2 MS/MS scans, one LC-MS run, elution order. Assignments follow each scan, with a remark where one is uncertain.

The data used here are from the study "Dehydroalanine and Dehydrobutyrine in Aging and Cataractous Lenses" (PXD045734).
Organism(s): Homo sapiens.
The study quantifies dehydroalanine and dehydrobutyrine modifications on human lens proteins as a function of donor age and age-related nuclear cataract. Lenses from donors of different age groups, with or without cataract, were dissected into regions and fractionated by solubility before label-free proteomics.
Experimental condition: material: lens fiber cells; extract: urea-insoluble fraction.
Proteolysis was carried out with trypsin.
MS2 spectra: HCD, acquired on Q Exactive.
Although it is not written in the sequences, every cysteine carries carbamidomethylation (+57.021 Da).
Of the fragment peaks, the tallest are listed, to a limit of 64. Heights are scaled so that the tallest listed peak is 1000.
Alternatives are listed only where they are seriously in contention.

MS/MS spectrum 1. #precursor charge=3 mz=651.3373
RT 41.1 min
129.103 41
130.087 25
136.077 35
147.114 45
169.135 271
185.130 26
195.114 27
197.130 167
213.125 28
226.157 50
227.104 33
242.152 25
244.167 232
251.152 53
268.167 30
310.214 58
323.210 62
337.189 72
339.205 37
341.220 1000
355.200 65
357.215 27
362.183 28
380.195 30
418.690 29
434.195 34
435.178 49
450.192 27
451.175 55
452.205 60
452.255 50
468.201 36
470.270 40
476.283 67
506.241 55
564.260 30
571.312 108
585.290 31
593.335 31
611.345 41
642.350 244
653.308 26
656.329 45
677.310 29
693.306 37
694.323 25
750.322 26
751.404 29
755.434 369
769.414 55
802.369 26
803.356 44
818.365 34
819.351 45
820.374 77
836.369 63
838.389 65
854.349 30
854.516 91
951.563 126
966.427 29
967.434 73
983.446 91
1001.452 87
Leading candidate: QWH[Oxidation]LEGSFPVLATEPPK
Assignment confidence: 35%
Other contenders: QW[Oxidation]HLEGSFPVLATEPPK [35%]; something else [30%]
Observed mass: 1950.990 Da
Fragment ions, taking the likeliest candidate: 129.103 y1-H2O; 130.087 y1-NH3; 147.114 y1; 169.135 int. PV-CO; 185.130 int. LA; 195.114 int. PP; 197.130 int. PV; 226.157 y2-H2O; 227.104 int. EP; 244.167 y2; 310.214 int. PVL; 323.210 y3-H2O; 341.220 y3; 418.690 b7-H2O 2+; 450.192 b3-H2O; 451.175 b3-NH3; 452.255 y4-H2O; 468.201 b3; 476.283 y9 2+; 564.260 b4-NH3; 571.312 y5; 593.335 y11 2+; 611.345 int. PVLATE; 642.350 y6; 693.306 b5-NH3; 750.322 b6-NH3; 755.434 y7; 836.369 b7-H2O; 951.563 y9; 983.446 b8-H2O; 1001.452 b8

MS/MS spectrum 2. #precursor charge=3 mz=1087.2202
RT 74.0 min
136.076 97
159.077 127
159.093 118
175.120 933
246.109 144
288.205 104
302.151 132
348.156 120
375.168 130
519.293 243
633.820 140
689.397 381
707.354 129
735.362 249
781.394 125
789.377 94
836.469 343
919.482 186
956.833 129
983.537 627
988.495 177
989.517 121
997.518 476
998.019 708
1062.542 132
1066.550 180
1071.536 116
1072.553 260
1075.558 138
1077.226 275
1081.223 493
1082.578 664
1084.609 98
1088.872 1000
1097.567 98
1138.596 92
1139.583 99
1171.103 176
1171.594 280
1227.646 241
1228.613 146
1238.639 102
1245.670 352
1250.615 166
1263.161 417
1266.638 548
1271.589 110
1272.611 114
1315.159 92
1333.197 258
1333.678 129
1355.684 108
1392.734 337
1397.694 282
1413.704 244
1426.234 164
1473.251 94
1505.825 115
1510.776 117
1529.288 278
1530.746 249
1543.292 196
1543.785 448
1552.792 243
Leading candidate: no confident match
Observed mass: 3258.639 Da